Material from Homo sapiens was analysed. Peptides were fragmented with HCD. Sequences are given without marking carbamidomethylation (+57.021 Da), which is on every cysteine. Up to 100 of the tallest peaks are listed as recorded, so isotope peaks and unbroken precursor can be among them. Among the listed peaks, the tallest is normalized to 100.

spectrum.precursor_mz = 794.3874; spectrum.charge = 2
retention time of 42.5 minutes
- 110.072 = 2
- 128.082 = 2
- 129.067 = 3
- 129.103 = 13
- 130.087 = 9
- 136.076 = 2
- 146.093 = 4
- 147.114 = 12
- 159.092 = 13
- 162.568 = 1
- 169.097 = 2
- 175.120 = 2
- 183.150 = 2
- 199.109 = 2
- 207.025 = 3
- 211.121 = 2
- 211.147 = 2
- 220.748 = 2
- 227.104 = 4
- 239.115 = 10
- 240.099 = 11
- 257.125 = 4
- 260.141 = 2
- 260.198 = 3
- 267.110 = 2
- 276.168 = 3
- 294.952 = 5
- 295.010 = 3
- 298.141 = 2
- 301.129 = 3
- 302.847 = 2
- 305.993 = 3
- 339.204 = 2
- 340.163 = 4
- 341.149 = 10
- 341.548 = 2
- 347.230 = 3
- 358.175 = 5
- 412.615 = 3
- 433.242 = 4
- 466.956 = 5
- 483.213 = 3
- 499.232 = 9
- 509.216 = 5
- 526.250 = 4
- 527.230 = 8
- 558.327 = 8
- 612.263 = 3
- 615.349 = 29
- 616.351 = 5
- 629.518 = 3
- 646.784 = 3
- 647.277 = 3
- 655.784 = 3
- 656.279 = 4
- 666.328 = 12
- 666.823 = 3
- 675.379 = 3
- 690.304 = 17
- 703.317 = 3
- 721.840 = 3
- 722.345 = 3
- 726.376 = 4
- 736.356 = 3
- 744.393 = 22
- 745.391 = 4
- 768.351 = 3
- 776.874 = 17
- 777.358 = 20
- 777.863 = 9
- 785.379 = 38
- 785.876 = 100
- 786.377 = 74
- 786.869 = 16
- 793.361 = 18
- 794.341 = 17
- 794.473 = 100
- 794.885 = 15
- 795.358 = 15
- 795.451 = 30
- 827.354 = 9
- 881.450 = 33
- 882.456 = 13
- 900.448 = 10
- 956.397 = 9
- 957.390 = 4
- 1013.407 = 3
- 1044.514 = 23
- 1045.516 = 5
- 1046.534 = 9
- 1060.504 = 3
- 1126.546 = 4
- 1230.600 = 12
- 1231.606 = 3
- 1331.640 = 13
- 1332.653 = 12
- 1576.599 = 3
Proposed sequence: QQTWYHEGPNSLK (99%)
Mods: none
Chemical formula: C71H102N20O22
Precursor mass error: +7.9 ppm
Intensity explained: 58%
Cleavages seen: 10 of 12
Measured neutral mass: 1586.760 Da
Residues whose order the peaks leave open: P9-N10
Peak assignments:
y1: 147.114
y2: 260.198
y3: 347.230
y5: 558.327
y6: 615.349
y7: 744.393
y8: 881.450
y9: 1044.514
y10: 1230.600
y11: 1331.640
y11^2+: 666.328
b2: 257.125
b3: 358.175
y1-H2O: 129.103
y1-NH3: 130.087
y7-H2O: 726.376
y12-NH3^2+: 721.840
b2-H2O: 239.115
b2-NH3: 240.099
b3-H2O: 340.163
b3-NH3: 341.149
b4-H2O: 526.250
b4-NH3: 527.230
b6-NH3: 827.354
b7-NH3: 956.397
b8-NH3: 1013.407
b10-H2O^2+: 612.263
b11-H2O^2+: 655.784
b11-NH3^2+: 656.279
p-H2O^2+: 785.379
p-NH3^2+: 785.876
internal HE: 267.110
internal YH: 301.129
imm(H): 110.072
imm(Y): 136.076
imm(W): 159.092
y6 13C: 616.351
y12-NH3^2+ 13C: 722.345
y7 13C: 745.391
p-NH3^2+ 13C: 786.377
y8 13C: 882.456
y9 13C: 1045.516
y10 13C: 1231.606
y11 13C: 1332.653